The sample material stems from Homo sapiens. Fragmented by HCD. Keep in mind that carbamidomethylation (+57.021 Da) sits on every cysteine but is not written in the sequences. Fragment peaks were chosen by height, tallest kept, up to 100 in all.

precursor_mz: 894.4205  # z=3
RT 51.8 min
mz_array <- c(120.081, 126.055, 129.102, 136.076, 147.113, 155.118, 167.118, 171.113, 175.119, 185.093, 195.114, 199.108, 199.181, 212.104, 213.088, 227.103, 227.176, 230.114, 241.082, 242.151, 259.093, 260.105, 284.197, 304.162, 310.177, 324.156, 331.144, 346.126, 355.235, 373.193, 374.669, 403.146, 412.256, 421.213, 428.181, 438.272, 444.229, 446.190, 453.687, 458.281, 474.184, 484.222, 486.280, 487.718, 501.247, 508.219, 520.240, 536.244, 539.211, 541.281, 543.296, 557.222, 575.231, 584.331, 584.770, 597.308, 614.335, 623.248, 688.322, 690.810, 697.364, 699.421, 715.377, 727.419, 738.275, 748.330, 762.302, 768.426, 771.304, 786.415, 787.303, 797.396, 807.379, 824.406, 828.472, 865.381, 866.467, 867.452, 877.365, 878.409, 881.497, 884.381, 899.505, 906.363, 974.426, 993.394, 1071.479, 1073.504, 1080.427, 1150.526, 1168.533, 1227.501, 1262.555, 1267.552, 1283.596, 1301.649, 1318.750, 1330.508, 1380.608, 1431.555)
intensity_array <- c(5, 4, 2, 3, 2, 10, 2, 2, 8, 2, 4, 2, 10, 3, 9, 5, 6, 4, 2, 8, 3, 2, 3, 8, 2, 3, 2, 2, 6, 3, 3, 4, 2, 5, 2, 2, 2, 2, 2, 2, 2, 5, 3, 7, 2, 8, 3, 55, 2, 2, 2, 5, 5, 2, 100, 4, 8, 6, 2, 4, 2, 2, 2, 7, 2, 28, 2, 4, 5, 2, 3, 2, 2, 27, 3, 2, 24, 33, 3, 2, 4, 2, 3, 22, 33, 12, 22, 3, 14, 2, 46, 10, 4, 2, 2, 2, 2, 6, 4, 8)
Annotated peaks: 175.12: y1 +R | 304.16: y2 +E | 520.24: y4 +SE | 748.33: y6 +PM | 374.67: y6++ | 877.37: y7 +E | 974.43: y8 +P | 487.72: y8++ | 1071.48: y9 +P | 536.24: y9++ | 1168.53: y10 +P | 584.77: y10++ | 1380.61: y12 +PD | 690.81: y12++ | 171.11: b2 +GL | 284.20: b3 +L | 412.26: b4 +Q | 543.30: b5 +M | 614.34: b6 +A | 727.42: b7 +I | 828.47: b8 +T | 899.51: b9 +A | 1301.65: b13 | 1150.53: y10-H2O | 597.31: b6-NH3 | 881.50: b9-H2O | 699.42: a7 | 167.12: internal PP-CO | 185.09: internal PD-CO | 195.11: internal PP | 199.11: internal EP-CO | 199.18: internal LL-CO | 212.10: internal TAG-H2O | 213.09: internal PD | 227.10: internal EP | 227.18: internal LL | 230.11: internal TAG | 241.08: internal EE-H2O | 242.15: internal LQ | 259.09: internal EE | 260.11: internal QM | 324.16: internal PPE | 331.14: internal QMA | 346.13: internal SEE | 355.24: internal LLQ | 373.19: internal LQM | 403.15: internal GSEE | 444.23: internal LQMA
Candidate sequences:
1) GLLQMAITAGSEEPDPPPEPMSEER (99%)
Monoisotopic mass: 2680.2360 Da | Explained intensity: 61% | Bond coverage: 17 of 24 | Protein match: Hsp70-binding protein 1 (HSPBP1, Q9NZL4) | Location: 47-71 | Protein's organism: Homo sapiens | Precursor neutral mass: 2680.240 Da | Residues the ladder does not order: G1-L2, G10-E13, P14-D15, P20-M21, S22-E23